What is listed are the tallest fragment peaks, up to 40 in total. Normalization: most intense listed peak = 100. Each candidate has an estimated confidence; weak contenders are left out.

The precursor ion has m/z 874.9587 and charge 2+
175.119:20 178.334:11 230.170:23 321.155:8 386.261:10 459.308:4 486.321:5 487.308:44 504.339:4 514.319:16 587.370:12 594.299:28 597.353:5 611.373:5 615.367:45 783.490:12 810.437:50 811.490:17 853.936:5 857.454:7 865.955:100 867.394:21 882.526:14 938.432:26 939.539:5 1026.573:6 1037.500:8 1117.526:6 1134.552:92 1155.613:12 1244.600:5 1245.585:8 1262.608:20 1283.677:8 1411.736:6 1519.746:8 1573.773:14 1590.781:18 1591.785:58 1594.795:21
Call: EK(tmt)QPVAGSEGAQYR (very strong)
Calculated mass: 1747.9056 Da; Explained intensity: 78%; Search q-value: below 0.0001; Taxon: Homo sapiens; Neutral mass: 1747.903 Da
Explained peaks:
175.119 20 y1
178.334 11 unassigned
230.170 23 whole tag
321.155 8 y2-NH3
386.261 10 unassigned
459.308 4 a2
486.321 5 int K(tmt)Q
487.308 44 b2
504.339 4 unassigned
514.319 16 unassigned
587.370 12 a3
594.299 28 y5
597.353 5 b3-H2O
611.373 5 unassigned
615.367 45 b3
783.490 12 a5
810.437 50 y13^2
811.490 17 b5
853.936 5 unassigned
857.454 7 unassigned
865.955 100 precursor-H2O^2
867.394 21 y8
882.526 14 b6
938.432 26 y9
939.539 5 b7
1026.573 6 b8
1037.500 8 y10
1117.526 6 y11-NH3
1134.552 92 y11
1155.613 12 b9
1244.600 5 y12-H2O
1245.585 8 y12-NH3
1262.608 20 y12
1283.677 8 b11
1411.736 6 b12
1519.746 8 unassigned
1573.773 14 unassigned
1590.781 18 unassigned
1591.785 58 unassigned
1594.795 21 unassigned

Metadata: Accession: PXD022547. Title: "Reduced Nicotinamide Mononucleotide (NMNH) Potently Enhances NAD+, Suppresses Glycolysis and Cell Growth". Derived from Homo sapiens. Recorded for this sample: material: cultured cells. The proteins had been digested by trypsin. Which instrument and fragmentation? Orbitrap Fusion Lumos and HCD.